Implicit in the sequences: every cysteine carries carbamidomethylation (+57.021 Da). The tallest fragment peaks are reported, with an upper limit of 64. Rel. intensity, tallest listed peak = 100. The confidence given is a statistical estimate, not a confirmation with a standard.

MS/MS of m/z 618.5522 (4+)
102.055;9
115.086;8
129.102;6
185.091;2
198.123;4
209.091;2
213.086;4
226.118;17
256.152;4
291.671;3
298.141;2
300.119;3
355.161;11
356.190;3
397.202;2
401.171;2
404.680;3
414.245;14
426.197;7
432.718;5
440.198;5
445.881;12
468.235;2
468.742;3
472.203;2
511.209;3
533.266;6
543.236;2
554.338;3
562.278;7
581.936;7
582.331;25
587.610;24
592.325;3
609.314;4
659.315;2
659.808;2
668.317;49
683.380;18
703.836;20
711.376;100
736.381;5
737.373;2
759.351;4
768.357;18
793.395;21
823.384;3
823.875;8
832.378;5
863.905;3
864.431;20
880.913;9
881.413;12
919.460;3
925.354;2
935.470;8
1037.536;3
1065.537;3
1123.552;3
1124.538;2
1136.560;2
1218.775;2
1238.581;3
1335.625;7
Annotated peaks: 711.376 -> b7 | 668.317 -> y14^2+ | 582.331 -> b6 | 587.610 -> y18^3+ | 793.395 -> y8 | 703.836 -> y15^2+ | 864.431 -> y9 | 683.380 -> a7 | 768.357 -> y16^2+ | 226.118 -> internal-PQ | 414.245 -> b4 | 881.413 -> y18^2+ M+1 | 445.881 -> y14^3+ | 355.161 -> internal-EPQ | 880.913 -> y18^2+ | 102.055 -> imm E | 935.470 -> y10 | 823.875 -> y17-NH3^2+ | 562.278 -> y12^2+ | 426.197 -> internal-AEPQ | 1335.625 -> y14 | 533.266 -> b10^2+ | 432.718 -> y9^2+ | 832.378 -> y17^2+ | 736.381 -> y7 | 213.086 -> internal-PD | 198.123 -> internal-PQ-CO | 759.351 -> y16-H2O^2+ | 256.152 -> b5^2+ | 356.190 -> b7^2+ | 1238.581 -> y13 | 1037.536 -> a10 | 468.742 -> b9^2+ | 1123.552 -> y12 | 919.460 -> b9-NH3 | 823.384 -> y17-H2O^2+ | 554.338 -> a6 | 1065.537 -> b10 | 291.671 -> b6^2+ | 592.325 -> y5 | 300.119 -> internal-PDS | 1136.560 -> b11 | 472.203 -> internal-PDSTA | 298.141 -> internal-PAE | 659.315 -> y14-H2O^2+ | 185.091 -> internal-PD-CO | 397.202 -> y8^2+ | 659.808 -> y14-NH3^2+ | 468.235 -> y10^2+ | 543.236 -> internal-PDSTAA
Candidate peptides:
1) SRVAPAEPQEAPDSTAAGGSASKRM (very high, 99%)
Molecular formula: C100H167N33O38S
Monoisotopic mass: 2470.1870 Da
From protein: Triokinase/FMN cyclase (TKFC, Q3LXA3)
Organism: Homo sapiens
Residues the ladder does not order: S1-A4, S14-T15, G19-S20, A21-M25

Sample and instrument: In terms of species, the sample is from Homo sapiens. Dissociation method: HCD.